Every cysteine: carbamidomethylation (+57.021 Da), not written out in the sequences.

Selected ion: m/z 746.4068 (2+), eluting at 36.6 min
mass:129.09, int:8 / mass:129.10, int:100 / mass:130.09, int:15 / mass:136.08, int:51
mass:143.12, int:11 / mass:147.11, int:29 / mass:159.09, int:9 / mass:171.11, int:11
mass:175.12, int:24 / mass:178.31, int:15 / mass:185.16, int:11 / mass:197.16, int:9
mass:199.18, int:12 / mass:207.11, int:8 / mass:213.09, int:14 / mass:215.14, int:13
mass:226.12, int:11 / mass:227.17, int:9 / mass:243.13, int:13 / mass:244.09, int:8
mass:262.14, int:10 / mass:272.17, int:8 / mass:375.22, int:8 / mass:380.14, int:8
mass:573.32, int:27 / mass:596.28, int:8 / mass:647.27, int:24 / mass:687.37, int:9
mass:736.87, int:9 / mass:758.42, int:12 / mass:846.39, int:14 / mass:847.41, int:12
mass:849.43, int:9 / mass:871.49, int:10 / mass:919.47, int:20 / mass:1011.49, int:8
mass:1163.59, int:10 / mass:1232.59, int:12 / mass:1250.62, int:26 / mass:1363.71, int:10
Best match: KLSEYLANPTLDK
Confidence: confident, 99%
Competing matches: nothing close
Mods: none; Calculated monoisotopic mass: 1490.7981 Da; Share of listed intensity explained: 54%; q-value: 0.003; Precursor neutral mass: 1490.799 Da; Stretches of unproven order: E4-Y5, P9-T10
Labelled peaks: y1 = 147.11; y2 = 262.14; y3 = 375.22; y5 = 573.32; y6 = 687.37; y7 = 758.42; y8 = 871.49; y10 = 1163.59; y11 = 1250.62; y12 = 1363.71; b8 = 919.47; y1-H2O = 129.10; y1-NH3 = 130.09; int. SEY = 380.14; imm(Y) = 136.08

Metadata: The peptides result from digestion with trypsin. Instrument of acquisition: Orbitrap Fusion Lumos.